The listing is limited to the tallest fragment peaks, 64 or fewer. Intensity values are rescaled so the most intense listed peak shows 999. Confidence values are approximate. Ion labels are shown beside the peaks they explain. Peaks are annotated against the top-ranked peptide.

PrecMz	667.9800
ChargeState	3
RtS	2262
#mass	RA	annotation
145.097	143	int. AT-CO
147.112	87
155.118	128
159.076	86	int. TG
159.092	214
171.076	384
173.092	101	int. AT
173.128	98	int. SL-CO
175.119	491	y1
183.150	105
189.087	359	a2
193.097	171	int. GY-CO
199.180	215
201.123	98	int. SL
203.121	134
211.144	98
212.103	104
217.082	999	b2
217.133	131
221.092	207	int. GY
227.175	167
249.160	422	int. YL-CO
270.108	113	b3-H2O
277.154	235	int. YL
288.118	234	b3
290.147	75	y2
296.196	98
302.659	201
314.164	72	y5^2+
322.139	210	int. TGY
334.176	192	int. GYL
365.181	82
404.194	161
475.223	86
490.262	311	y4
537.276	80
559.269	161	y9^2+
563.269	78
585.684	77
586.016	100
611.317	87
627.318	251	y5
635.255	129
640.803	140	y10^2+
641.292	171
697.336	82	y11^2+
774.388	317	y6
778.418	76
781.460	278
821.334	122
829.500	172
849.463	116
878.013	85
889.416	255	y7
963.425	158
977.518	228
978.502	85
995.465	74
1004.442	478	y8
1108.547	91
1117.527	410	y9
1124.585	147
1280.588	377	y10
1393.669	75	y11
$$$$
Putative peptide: TDATGYLYLDDFHSLDR
Chance of being right: 99%
Mods: none; Bonds covered: 12 of 16; Species: Echinococcus multilocularis; Neutral mass: 2000.918 Da
Another precursor seems to contribute: LPFGAAQIGSAFR (2+, m/z 667.86): 211.144: b2, 537.276: y5, 778.418: y7, 849.463: y8, 977.518: y10, 1124.585: y11

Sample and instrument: Sample organism: Echinococcus multilocularis. Sample conditions: material: metacestode vesicle tissue; method: nanoLC C18, Q Exactive, data-dependent label-free. The proteins underwent trypsin digestion. Spectra were acquired by HCD fragmentation.